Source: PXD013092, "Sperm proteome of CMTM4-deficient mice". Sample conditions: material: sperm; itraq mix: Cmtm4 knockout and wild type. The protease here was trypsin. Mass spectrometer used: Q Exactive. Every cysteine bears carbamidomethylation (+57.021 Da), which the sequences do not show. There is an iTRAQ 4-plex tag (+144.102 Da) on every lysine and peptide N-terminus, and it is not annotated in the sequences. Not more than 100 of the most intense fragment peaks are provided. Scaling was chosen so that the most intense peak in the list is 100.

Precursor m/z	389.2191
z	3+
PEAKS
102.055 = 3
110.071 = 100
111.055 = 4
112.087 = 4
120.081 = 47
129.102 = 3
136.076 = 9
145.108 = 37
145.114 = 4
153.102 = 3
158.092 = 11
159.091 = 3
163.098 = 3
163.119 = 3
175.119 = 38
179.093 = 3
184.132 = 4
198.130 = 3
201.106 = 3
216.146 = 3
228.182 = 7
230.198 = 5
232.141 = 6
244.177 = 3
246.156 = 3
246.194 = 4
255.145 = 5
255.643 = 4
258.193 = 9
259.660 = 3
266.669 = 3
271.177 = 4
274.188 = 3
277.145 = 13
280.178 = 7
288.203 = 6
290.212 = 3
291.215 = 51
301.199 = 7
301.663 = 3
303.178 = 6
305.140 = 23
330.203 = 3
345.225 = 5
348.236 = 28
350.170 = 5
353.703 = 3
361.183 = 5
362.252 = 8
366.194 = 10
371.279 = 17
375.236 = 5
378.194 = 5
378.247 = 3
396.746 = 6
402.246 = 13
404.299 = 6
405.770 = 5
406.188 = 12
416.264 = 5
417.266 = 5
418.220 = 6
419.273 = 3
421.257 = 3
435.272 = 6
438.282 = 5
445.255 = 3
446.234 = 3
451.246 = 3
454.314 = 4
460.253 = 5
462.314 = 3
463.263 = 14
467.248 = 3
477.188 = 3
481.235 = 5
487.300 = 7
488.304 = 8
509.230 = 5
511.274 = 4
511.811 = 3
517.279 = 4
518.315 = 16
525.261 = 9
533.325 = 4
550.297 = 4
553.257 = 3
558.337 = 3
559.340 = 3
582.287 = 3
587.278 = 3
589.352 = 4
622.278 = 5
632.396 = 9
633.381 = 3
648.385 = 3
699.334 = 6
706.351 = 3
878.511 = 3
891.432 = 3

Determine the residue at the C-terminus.
R, that is, arginine.

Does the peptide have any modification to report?
No reportable modification.

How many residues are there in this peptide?
A total of 8 residues.

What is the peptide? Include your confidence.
{"LSDRDFLR": "almost certain, 99%"}

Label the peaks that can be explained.
112.087 (imm R-NH3), 120.081 (imm F), 145.108 (cleaved tag), 158.092 (y(1)-NH3), 175.119 (y(1)), 230.198 (a(1)), 258.193 (b(1)), 271.177 (y(2)-NH3), 288.203 (y(2)), 345.225 (b(2)), 353.703 (y(5)^2), 366.194 (b(5)^2), 435.272 (y(3)), 460.253 (b(3)), 550.297 (y(4)), 891.432 (y(7)-NH3)